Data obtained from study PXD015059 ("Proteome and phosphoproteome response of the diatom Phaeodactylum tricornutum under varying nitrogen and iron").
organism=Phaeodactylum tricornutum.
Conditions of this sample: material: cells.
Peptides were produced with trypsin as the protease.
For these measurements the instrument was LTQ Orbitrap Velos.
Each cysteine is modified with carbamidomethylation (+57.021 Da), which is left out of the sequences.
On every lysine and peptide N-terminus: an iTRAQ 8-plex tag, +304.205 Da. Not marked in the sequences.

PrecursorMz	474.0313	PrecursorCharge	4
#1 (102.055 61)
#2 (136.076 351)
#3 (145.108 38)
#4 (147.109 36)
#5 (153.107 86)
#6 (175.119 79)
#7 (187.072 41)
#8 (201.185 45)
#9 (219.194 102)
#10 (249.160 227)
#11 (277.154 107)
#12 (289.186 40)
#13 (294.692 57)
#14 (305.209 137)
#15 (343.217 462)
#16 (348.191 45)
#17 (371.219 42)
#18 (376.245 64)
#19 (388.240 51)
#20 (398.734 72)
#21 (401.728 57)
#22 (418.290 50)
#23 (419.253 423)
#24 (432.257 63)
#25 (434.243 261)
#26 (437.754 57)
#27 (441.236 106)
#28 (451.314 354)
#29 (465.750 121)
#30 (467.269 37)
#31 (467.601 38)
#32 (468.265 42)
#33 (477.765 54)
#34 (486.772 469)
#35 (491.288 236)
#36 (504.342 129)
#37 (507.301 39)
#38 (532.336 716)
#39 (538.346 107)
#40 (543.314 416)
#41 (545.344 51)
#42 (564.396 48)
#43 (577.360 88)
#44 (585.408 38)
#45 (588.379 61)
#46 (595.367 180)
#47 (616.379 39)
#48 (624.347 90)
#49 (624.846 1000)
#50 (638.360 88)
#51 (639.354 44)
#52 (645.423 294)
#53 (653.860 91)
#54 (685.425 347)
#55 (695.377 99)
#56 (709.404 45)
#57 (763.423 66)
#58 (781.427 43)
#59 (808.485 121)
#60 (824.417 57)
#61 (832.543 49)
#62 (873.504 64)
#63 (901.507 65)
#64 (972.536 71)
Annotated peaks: {"451.314": "y1", "588.379": "y2", "294.692": "y2++", "685.425": "y3", "343.217": "y3++", "901.507": "y5", "972.536": "y6", "486.772": "y6++", "543.314": "y7++", "624.846": "y8++", "419.253": "b1", "532.336": "b2", "645.423": "b3", "808.485": "b4", "398.734": "y4-H2O++", "477.765": "y6-H2O++", "504.342": "a2", "249.160": "int(IY-CO)", "277.154": "int(IY)", "348.191": "int(YIA)", "102.055": "E immonium", "136.076": "Y immonium", "305.209": "cleaved tag"}
Leading candidate: NLIYIASEPHK
Estimated probability: 99%
Modified residues: only the fixed ones
Share of listed intensity explained: 67%
Bond coverage: 9 of 10
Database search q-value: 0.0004
Organism: Phaeodactylum tricornutum
Neutral mass: 1892.096 Da